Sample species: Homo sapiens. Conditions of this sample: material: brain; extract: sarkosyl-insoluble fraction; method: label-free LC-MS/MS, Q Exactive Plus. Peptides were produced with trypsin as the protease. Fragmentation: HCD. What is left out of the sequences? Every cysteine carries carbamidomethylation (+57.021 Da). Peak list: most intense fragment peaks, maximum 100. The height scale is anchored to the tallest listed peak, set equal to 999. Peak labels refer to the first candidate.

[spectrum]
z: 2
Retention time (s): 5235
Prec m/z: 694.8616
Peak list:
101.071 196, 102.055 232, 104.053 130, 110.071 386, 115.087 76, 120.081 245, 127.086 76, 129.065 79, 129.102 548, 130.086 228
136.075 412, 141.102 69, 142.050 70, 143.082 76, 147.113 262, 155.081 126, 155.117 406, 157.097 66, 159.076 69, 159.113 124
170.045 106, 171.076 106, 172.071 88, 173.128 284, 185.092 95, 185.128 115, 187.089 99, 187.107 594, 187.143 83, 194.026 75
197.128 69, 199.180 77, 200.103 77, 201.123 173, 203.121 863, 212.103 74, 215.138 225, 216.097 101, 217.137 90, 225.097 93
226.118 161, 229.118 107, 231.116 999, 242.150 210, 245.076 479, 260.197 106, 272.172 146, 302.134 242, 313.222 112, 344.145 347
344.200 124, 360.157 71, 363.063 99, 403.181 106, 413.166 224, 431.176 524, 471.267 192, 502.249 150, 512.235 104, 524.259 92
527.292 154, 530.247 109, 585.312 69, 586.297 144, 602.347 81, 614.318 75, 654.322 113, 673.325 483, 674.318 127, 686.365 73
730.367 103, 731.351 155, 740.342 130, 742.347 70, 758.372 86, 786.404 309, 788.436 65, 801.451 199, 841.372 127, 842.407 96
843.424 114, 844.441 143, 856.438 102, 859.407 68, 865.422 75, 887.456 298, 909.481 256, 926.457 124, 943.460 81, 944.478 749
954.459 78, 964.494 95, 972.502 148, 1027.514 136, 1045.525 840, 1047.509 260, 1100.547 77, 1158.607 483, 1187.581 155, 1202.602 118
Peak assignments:
m/z 231.116: b2+
m/z 203.121: a2+
m/z 1045.525: y10+
m/z 944.478: y9+
m/z 187.107: y2+
m/z 1158.607: y11+
m/z 673.325: y6+
m/z 786.404: y7+
m/z 887.456: y8+
m/z 101.071: imm Q
m/z 471.267: y4+
m/z 586.297: y5+
m/z 1027.514: y10-H2O+
m/z 104.053: imm M
m/z 344.200: b3+
Best candidate: VMLTGTLSDRQPA
Confidence: confident, 99%
Other possibilities: none
PTMs: none | Elemental formula: C58H101N17O20S | Calculated mass: 1387.7129 Da | Precursor error: -3.1 ppm | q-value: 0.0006 | Source protein: 85/88 kDa calcium-independent phospholipase A2 (PLA2G6, O60733) | Location: 582-594 | Taxon: Homo sapiens